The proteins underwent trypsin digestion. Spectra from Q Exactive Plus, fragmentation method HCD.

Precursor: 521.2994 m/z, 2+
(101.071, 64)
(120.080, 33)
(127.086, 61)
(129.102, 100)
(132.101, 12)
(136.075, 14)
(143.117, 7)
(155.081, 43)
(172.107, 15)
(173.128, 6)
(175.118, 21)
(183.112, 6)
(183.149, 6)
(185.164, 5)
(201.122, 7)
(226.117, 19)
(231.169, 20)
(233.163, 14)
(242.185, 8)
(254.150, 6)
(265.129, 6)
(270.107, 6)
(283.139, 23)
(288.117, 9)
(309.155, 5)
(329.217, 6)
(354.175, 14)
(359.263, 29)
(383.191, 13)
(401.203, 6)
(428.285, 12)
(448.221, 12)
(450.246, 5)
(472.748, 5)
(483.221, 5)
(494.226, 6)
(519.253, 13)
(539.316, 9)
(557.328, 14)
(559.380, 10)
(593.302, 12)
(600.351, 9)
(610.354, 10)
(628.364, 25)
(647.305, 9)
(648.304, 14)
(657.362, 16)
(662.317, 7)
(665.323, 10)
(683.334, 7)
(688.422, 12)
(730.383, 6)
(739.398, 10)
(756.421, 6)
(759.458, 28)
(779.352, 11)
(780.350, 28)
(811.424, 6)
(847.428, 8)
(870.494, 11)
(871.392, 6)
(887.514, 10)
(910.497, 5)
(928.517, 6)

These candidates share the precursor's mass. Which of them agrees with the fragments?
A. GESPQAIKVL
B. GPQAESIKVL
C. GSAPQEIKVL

Option: B; peptide: GPQAESIKVL. Matches among the b and y ions: 6 for A, 14 for B and 6 for C.

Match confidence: 99%
Identified fragments:
| m/z | ion |
|---|---|
| 132.101 | y1 |
| 231.169 | y2 |
| 359.263 | y3 |
| 559.380 | y5 |
| 688.422 | y6 |
| 759.458 | y7 |
| 887.514 | y8 |
| 155.081 | b2 |
| 283.139 | b3 |
| 354.175 | b4 |
| 483.221 | b5 |
| 683.334 | b7 |
| 811.424 | b8 |
| 910.497 | b9 |
| 870.494 | y8-NH3 |
| 265.129 | b3-H2O |
| 665.323 | b7-H2O |
| 127.086 | a2 |
| 270.107 | internal-AES-H2O |
| 288.117 | internal-AES |
| 329.217 | internal-SIK |
| 401.203 | internal-AESI |
| 428.285 | internal-SIKV |
| 101.071 | imm Q |